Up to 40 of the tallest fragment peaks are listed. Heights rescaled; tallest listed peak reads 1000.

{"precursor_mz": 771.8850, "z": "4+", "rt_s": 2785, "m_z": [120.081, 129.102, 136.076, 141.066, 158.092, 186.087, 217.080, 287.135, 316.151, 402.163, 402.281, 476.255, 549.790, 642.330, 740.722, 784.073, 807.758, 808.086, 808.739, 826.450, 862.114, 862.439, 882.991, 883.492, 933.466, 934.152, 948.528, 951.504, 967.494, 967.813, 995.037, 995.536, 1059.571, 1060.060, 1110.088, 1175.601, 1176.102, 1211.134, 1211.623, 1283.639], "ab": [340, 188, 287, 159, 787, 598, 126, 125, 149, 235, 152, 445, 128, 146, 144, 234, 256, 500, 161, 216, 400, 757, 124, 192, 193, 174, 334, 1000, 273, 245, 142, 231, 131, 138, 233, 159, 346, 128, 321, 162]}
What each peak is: {"y3 +KVR": 402.281, "y8": 951.504, "y8++": 476.255, "y9++ +F": 549.790, "y11 +AN": 1283.639, "y11++": 642.330, "y15++": 826.450, "y16++ +L": 882.991, "y18++ +SH": 995.037, "y19++ +E": 1059.571, "y20++ +T": 1110.088, "y21++ +M": 1175.601, "y21+++": 784.073, "y22++ +A": 1211.134, "y22+++": 807.758, "y23+++ +Y": 862.114, "y25+++ +DV": 933.466, "b2 +NA": 186.087, "b3 +T": 287.135, "b4 +D": 402.163, "a2": 158.092, "int TD": 217.080, "int TDV": 316.151, "Imm-F": 120.081, "Imm-Y": 136.076, "y22+++ iso1": 808.086, "y16++ iso1": 883.492, "y18++ iso1": 995.536, "y21++ iso1": 1176.102}
Possible sequences:
- NATDVYAMTESHLAALLANFPEHADKVR - confident, 99%
Modified residues: none | Precursor mass error: -0.8 ppm | Intensity explained: 74% | Bond coverage: 15 of 27 | Protein: protein-tyrosine-phosphatase (Amuc_1697, B2UM71) | Precursor neutral mass: 3083.511 Da | Stretches of unproven order: N1-A2, S11-H12, A14-L17, A18-N19, P21-D25, K26-R28

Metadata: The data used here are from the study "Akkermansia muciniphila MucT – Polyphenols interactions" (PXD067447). Sample from Akkermansia muciniphila ATCC BAA-835. Sample conditions: strain: MucT (ATCC BAA-835); material: cells; medium: basal medium; treatment: vehicle control; time: 21 h. Digested with trypsin. Note that the data were acquired on Orbitrap Exploris 480 with HCD fragmentation.